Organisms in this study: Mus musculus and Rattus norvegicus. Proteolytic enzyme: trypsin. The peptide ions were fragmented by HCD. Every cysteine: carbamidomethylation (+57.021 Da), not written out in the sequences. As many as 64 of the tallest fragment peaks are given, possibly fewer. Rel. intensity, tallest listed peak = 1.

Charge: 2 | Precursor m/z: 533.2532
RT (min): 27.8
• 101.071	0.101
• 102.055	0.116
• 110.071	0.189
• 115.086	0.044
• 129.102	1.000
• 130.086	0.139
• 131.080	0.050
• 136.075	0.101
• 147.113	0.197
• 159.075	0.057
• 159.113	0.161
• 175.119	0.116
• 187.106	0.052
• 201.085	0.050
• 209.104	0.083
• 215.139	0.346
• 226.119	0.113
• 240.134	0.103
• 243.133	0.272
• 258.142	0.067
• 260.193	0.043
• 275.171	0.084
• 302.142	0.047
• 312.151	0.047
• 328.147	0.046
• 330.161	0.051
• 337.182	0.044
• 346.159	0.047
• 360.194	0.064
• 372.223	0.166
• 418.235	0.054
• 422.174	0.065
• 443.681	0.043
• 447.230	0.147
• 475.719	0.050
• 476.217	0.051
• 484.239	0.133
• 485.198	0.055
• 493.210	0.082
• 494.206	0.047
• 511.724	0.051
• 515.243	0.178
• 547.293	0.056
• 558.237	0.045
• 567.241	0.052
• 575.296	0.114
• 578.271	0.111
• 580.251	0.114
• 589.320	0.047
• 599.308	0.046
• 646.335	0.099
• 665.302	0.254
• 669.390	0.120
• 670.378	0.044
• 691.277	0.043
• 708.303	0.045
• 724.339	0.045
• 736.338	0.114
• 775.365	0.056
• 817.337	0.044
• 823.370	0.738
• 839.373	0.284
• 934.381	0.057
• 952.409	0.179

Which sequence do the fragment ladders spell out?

At charge 2+, a precursor m/z of 533.2532 gives a neutral mass of 1064.492 Da.

y ions read from the C-terminal end; the starting point is water plus a proton (19.018):
y1 175.119: +156.101 = R
y ion 360.194: +185.075 = a gap that may be A + N, or G + Q (this step gives no order)
y ion 447.230: +87.036 = S
y ion 578.271: +131.041 = M
y ion 665.302: +87.031 = S
y ion 736.338: +71.036 = A
y ion 823.370: +87.032 = S
y ion 952.409: +129.039 = E
Mass difference, last y ion to MH+: 113.09 = L/I

Stepping through the b ions from the N-terminus, beginning from a proton (1.007):
b2 243.133: +242.126 = a gap that may be E + L/I, or K + N (this step gives no order)
b3 330.161: +87.028 = S

Reading, N- to C-terminus: LESASMS{185.075}R (unresolved stretches are given as masses). Leu and Ile weigh the same, so both are written L.

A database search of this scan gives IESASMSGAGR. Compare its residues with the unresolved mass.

GAG accounts for the 185.075 gap (calc. 185.080).
The whole peptide comes to 1064.492 Da, against 1064.492 measured.

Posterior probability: 0.99
Fragment ions: y1+ (175.12); y4+ (360.19); y5+ (447.23); y6+ (578.27); y7+ (665.30); y8+ (736.34); y9+ (823.37); y10+ (952.41); b2+ (243.13); b3+ (330.16); b3-H2O+ (312.15); a2+ (215.14); E immonium (102.06)